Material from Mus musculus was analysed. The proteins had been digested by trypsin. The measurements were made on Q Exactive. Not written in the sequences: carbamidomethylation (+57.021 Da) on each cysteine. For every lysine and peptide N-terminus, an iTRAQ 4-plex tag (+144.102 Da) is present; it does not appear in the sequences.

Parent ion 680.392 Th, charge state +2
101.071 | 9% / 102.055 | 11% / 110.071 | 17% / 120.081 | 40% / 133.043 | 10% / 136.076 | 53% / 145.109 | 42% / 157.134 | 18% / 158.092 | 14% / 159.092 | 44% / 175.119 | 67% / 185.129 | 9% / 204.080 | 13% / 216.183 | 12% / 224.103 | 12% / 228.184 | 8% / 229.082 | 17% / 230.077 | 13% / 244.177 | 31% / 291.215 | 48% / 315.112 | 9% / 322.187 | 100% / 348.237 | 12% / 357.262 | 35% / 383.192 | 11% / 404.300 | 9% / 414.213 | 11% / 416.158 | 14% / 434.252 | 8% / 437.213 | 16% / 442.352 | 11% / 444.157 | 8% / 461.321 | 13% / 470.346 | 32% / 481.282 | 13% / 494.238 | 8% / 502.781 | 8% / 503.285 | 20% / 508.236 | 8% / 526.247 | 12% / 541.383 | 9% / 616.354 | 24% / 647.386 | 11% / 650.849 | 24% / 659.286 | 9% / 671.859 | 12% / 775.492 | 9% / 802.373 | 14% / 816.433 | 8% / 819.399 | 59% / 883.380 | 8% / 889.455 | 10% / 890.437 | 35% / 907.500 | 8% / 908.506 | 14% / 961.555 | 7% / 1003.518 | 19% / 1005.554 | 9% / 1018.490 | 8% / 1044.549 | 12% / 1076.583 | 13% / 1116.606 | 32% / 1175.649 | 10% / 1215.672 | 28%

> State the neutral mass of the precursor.
1358.769 Da, i.e. (m/z − 1.00728) × 2.

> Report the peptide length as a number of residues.
Peptide length = 11 residues.

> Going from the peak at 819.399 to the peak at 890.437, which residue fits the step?
The two peaks differ by 71.038; this matches alanine (A), residue mass 71.037.

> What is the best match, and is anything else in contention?
VLLAPLGDDFR, probability 99%

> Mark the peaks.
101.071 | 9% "unassigned" / 102.055 | 11% "unassigned" / 110.071 | 17% "unassigned" / 120.081 | 40% "imm. F" / 133.043 | 10% "unassigned" / 136.076 | 53% "unassigned" / 145.109 | 42% "whole tag" / 157.134 | 18% "int. LA-28" / 158.092 | 14% "y1-17" / 159.092 | 44% "unassigned" / 175.119 | 67% "y1" / 185.129 | 9% "int. LA" / 204.080 | 13% "unassigned" / 216.183 | 12% "a1" / 224.103 | 12% "unassigned" / 228.184 | 8% "unassigned" / 229.082 | 17% "unassigned" / 230.077 | 13% "unassigned" / 244.177 | 31% "b1" / 291.215 | 48% "unassigned" / 315.112 | 9% "unassigned" / 322.187 | 100% "y2" / 348.237 | 12% "unassigned" / 357.262 | 35% "b2" / 383.192 | 11% "int. PLGD" / 404.300 | 9% "unassigned" / 414.213 | 11% "unassigned" / 416.158 | 14% "unassigned" / 434.252 | 8% "unassigned" / 437.213 | 16% "y3" / 442.352 | 11% "a3" / 444.157 | 8% "unassigned" / 461.321 | 13% "unassigned" / 470.346 | 32% "b3" / 481.282 | 13% "unassigned" / 494.238 | 8% "unassigned" / 502.781 | 8% "unassigned" / 503.285 | 20% "unassigned" / 508.236 | 8% "unassigned" / 526.247 | 12% "unassigned" / 541.383 | 9% "b4" / 616.354 | 24% "unassigned" / 647.386 | 11% "unassigned" / 650.849 | 24% "unassigned" / 659.286 | 9% "unassigned" / 671.859 | 12% "unassigned" / 775.492 | 9% "unassigned" / 802.373 | 14% "y7-17" / 816.433 | 8% "unassigned" / 819.399 | 59% "y7" / 883.380 | 8% "unassigned" / 889.455 | 10% "unassigned" / 890.437 | 35% "y8" / 907.500 | 8% "unassigned" / 908.506 | 14% "unassigned" / 961.555 | 7% "unassigned" / 1003.518 | 19% "y9" / 1005.554 | 9% "unassigned" / 1018.490 | 8% "unassigned" / 1044.549 | 12% "unassigned" / 1076.583 | 13% "unassigned" / 1116.606 | 32% "y10" / 1175.649 | 10% "unassigned" / 1215.672 | 28% "unassigned"

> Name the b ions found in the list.
b1, b2, b3 and b4.

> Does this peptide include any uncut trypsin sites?
No missed cleavages.

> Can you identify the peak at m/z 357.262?
For m/z 357.262, the assignment is b2: the first 2 residues (VL), charge 1+.

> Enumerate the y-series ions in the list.
y1, y2, y3, y7, y8, y9 and y10.